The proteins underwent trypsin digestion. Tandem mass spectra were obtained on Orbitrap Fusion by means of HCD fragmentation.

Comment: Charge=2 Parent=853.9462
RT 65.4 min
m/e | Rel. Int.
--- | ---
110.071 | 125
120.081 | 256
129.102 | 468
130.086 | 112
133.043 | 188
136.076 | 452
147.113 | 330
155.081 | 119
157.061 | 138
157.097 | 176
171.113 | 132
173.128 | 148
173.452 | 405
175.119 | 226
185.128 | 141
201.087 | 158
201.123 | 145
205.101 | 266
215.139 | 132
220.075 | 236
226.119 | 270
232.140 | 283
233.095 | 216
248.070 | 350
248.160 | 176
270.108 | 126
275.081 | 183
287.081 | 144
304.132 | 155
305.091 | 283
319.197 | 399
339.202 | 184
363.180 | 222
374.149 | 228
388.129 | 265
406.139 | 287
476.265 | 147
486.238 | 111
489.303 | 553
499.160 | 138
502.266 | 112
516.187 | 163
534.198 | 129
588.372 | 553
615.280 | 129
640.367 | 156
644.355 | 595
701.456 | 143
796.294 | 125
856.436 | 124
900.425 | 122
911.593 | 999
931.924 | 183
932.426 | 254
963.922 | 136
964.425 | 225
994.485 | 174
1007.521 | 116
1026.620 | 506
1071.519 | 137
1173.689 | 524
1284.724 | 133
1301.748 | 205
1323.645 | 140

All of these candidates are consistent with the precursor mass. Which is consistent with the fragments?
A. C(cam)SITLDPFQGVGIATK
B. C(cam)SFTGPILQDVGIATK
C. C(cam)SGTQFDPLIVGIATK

Choice C (C(cam)SGTQFDPLIVGIATK). The b and y ions that match come to 6 for A, 6 for B and 15 for C.

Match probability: 99%
Explained peaks: 147.113: y1 +K | 248.160: y2 +T | 319.197: y3 +A | 489.303: y5 +GI | 588.372: y6 +V | 701.456: y7 +I | 911.593: y9 +PL | 1026.620: y10 +D | 1173.689: y11 +F | 1301.748: y12 +Q | 248.070: b2 +C(cam)S | 305.091: b3 +G | 406.139: b4 +T | 534.198: b5 +Q | 796.294: b7 +FD | 129.102: y1-H2O | 130.086: y1-NH3 | 1284.724: y12-NH3 | 287.081: b3-H2O | 388.129: b4-H2O | 516.187: b5-H2O | 133.043: a1 | 220.075: a2 | 157.097: int VG | 171.113: int GI | 185.128: int IA | 120.081: immonium F